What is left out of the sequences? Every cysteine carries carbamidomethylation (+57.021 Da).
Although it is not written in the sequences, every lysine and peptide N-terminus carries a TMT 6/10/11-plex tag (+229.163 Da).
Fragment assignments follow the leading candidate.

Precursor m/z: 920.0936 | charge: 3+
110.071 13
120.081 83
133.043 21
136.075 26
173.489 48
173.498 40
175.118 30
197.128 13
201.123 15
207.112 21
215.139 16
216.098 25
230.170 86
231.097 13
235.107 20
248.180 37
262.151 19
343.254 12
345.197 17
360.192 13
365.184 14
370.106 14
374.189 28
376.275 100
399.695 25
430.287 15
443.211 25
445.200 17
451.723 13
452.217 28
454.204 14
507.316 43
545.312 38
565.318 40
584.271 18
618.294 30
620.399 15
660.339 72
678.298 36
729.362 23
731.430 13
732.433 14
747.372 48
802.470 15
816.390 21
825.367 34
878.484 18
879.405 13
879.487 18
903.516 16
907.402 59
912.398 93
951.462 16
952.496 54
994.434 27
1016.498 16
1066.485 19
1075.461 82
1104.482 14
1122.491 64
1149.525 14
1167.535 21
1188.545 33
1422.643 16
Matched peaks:
  912.398 y7+
  230.170 whole tag
  120.081 imm(F)
  1075.461 y8+
  660.339 b4+
  1122.491 b8+
  907.402 b6+
  747.372 b5+
  545.312 b3+
  678.298 y5+
  825.367 y6+
  1188.545 y9+
  175.118 y1+
  994.434 b7+
  136.075 imm(Y)
  216.098 internal SQ
  729.362 b5-H2O+
  133.043 imm(C(cam))
  207.112 internal SF-CO
  235.107 internal SF
  262.151 y2+
  1422.643 y11+
  215.139 internal LT
  430.287 b2+
  1104.482 b8-H2O+
  879.405 a6+
  197.128 internal LT-H2O
Call: SLDDSCSQLTSFLYSFCQQSR
Est. probability: 99%
Mods: only the fixed ones | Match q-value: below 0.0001 | Observed mass: 2757.259 Da | Order not fixed by the main ion series: S1-L2, L9-T10, S11-F12, C17-Q19

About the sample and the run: The origin of the sample is Sus scrofa domesticus. The peptides result from digestion with trypsin. Tandem mass spectra were obtained on Orbitrap Fusion by means of HCD fragmentation.